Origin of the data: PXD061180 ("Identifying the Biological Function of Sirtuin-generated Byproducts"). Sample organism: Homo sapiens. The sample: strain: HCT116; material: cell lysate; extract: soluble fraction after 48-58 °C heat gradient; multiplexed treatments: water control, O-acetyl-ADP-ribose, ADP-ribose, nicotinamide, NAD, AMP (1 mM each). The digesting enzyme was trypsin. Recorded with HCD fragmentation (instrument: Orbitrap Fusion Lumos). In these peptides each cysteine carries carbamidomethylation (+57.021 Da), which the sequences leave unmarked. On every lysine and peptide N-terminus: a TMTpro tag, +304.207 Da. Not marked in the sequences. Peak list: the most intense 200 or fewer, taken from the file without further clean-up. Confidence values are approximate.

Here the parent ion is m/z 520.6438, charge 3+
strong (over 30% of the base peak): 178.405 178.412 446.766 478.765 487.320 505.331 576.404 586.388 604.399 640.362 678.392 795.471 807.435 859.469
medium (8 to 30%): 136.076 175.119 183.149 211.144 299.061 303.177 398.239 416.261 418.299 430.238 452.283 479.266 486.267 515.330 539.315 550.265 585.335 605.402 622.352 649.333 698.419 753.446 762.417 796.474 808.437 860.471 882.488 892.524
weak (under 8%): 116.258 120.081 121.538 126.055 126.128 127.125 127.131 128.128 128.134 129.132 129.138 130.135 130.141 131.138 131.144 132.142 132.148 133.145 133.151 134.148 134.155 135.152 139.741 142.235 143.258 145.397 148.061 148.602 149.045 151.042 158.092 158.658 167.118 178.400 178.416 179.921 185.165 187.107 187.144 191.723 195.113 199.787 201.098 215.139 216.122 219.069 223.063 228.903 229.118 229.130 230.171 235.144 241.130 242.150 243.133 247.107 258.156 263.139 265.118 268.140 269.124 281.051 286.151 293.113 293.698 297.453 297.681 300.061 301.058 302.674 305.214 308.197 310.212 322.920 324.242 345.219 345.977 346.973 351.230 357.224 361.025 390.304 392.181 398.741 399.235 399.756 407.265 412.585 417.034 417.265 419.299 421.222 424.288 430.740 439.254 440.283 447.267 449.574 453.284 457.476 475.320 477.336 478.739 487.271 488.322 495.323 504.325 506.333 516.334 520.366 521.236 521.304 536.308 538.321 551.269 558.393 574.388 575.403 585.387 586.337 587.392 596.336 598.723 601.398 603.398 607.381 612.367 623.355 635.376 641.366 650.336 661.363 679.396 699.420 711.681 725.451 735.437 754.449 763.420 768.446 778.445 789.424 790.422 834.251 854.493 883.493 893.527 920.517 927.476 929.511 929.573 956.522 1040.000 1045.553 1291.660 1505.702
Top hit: LSVPPLVEVM[+15.9949]R [confident, 99%]
Mods: oxidation on M10
Molecular formula: C64[13C]7H123N15[15N]2O19S
Explained intensity: 58%
Cleavages seen: 9 of 10
Protein: Basal cell adhesion molecule (BCAM, P50895)
Position in protein: 35-45
Precursor neutral mass: 1558.910 Da
Order taken from the database: V9-M10
Peaks accounted for:
126.128 tag reporter
127.125 tag reporter
127.131 tag reporter
128.128 tag reporter
128.134 tag reporter
129.132 tag reporter
129.138 tag reporter
130.135 tag reporter
130.141 tag reporter
131.138 tag reporter
131.144 tag reporter
132.142 tag reporter
132.148 tag reporter
133.145 tag reporter
133.151 tag reporter
134.148 tag reporter
134.155 tag reporter
135.152 tag reporter
158.092 y1-NH3
175.119 y1
258.156 y2-CH4SO
305.214 intact tag
308.197 internal PPL
310.212 internal PLV
357.224 y3-CH4SO
390.304 a1
398.239 y7-CH4SO 2+
398.741 y7-CH4SO 2+ M+1
407.265 internal VPPL
418.299 b1
419.299 b1 M+1
421.222 y3
430.238 y7 2+
430.740 y7 2+ M+1
439.254 internal PLVE
446.766 y8-CH4SO 2+
447.267 y8-CH4SO 2+ M+1
477.336 a2
478.765 y8 2+
479.266 y8 2+ M+1
486.267 y4-CH4SO
487.271 y4-CH4SO M+1
487.320 b2-H2O
488.322 b2-H2O M+1
505.331 b2
506.333 b2 M+1
536.308 internal PPLVE
538.321 internal PLVEV
550.265 y4
551.269 y4 M+1
576.404 a3
585.335 y5-CH4SO
586.337 y5-CH4SO M+1
586.388 b3-H2O
587.392 b3-H2O M+1
604.399 b3
605.402 b3 M+1
635.376 internal PPLVEV
649.333 y5
650.336 y5 M+1
698.419 y6-CH4SO
699.420 y6-CH4SO M+1
762.417 y6
763.420 y6 M+1
795.471 y7-CH4SO
796.474 y7-CH4SO M+1
859.469 y7
860.471 y7 M+1
892.524 y8-CH4SO
893.527 y8-CH4SO M+1
956.522 y8